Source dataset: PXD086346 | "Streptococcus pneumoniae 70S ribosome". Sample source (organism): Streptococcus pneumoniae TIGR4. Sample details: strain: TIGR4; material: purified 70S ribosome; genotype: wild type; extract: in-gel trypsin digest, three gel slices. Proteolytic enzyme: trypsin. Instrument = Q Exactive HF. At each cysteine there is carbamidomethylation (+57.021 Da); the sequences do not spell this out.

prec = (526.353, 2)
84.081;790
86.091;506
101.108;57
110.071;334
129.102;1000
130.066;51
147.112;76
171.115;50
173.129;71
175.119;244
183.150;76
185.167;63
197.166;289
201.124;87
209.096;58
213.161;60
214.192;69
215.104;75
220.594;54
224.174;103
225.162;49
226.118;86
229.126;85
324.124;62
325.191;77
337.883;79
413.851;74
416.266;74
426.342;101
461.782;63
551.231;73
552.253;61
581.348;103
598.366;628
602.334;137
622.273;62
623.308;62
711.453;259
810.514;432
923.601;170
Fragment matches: [(84.081, "imm. K-NH3"), (598.366, "y5"), (810.514, "y7"), (711.453, "y6"), (175.119, "y1"), (923.601, "y8"), (224.174, "b2-H2O"), (214.192, "a2"), (101.108, "a1"), (225.162, "b2-NH3")]
Sequence: KIVLPQVVR
Match probability: 99%
Modifications: none
Formula: C49H90N14O11
Calculated mass: 1050.6913 Da
Explained intensity: 41%
Backbone bonds with an ion: 5 of 8
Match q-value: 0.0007
Protein match: Amino acid ABC transporter, amino acid-binding protein/permease protein (SP_0453, A0A0H2UNP9)
Protein's organism: Streptococcus pneumoniae
Stretches of unproven order: P5-V8